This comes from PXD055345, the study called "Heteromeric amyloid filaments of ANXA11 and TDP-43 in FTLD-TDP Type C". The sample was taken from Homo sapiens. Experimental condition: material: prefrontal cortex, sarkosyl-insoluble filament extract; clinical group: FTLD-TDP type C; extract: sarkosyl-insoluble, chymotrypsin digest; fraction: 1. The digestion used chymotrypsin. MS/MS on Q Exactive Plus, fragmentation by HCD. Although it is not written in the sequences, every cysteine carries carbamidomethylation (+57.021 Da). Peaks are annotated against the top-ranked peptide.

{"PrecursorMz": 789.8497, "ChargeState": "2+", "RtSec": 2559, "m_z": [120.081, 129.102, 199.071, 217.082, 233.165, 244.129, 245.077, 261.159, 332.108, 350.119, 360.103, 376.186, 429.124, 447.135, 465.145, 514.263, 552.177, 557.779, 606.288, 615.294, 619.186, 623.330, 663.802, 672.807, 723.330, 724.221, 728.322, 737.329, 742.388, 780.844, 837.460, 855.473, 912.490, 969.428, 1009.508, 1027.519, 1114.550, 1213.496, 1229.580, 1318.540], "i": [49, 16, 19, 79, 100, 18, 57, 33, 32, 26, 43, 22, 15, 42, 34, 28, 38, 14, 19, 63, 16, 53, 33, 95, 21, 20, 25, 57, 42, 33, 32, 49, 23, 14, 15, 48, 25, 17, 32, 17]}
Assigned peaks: 350.119 -> y3 +N[Deamidated]ES | 465.145 -> y4 +D | 552.177 -> y5 +S | 724.221 -> y7 +GD | 1318.540 -> y12 | 261.159 -> b2 +LF | 376.186 -> b3 +D | 742.388 -> b6 +KHT | 855.473 -> b7 +L | 912.490 -> b8 +G | 1027.519 -> b9 +D | 514.263 -> b9++ | 1114.550 -> b10 +S | 557.779 -> b10++ | 1229.580 -> b11 +D | 615.294 -> b11++ | 672.807 -> b12++ +N[Deamidated] | 737.329 -> b13++ +E | 217.082 -> y2-H2O | 332.108 -> y3-H2O | 447.135 -> y4-H2O | 623.330 -> b5-H2O | 837.460 -> b7-H2O | 1009.508 -> b9-H2O | 606.288 -> b11-H2O++ | 663.802 -> b12-H2O++ | 728.322 -> b13-H2O++ | 233.165 -> a2 | 780.844 -> precursor-H2O++ | 244.129 -> internal-DK | 245.077 -> internal-N[Deamidated]E | 360.103 -> internal-DN[Deamidated]E | 120.081 -> Imm-F
Proposed peptides:
1) LFDKHTLGDSDN[Deamidated]ES: firm
Mods: deamidation on N12
Precursor error: +0.2 ppm
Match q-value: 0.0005
Protein match: Ferritin heavy chain (FTH1, P02794)
Protein positions: 170-183